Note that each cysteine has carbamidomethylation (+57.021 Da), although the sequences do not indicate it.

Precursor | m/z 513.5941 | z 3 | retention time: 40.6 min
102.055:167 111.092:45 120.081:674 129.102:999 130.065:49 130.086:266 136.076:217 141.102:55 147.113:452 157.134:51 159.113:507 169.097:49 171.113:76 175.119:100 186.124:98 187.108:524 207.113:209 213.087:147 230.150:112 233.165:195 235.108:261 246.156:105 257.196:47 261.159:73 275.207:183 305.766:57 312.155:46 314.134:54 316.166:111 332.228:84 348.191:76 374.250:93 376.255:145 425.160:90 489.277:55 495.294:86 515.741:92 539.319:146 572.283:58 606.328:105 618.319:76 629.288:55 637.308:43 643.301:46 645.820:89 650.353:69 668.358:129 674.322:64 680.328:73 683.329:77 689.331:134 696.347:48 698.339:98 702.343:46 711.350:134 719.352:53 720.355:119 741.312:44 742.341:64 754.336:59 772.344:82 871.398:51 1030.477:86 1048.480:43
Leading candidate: VSFLSALEEYTKK with an aluminium ion in place of three protons (+23.958 Da) (unlocalised) - 90%
Taxon: Homo sapiens
Fragment matches: 129.102 y1-H2O, 120.081 imm F, 187.108 b2, 159.113 a2, 147.113 y1, 130.086 y1-NH3, 235.108 int(SF), 136.076 imm Y, 207.113 int(SF-CO), 275.207 y2, 102.055 imm E, 539.319 y4, 376.255 y3, 711.350 y12-H2O^2+, 668.358 y5, 720.355 y12^2+, 230.150 int(TK), 316.166 b3-H2O, 425.160 int(SALE[Cation:Al]), 348.191 int(SFL), 261.159 y4-H2O^2+, 650.353 y5-H2O, 169.097 b2-H2O, 257.196 y2-H2O

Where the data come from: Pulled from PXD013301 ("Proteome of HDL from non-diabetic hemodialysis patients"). The sample is from Homo sapiens. Sample details: material: HDL from plasma; clinical group: healthy control (potential kidney donor). Protease used: trypsin. The spectra were recorded on Q Exactive.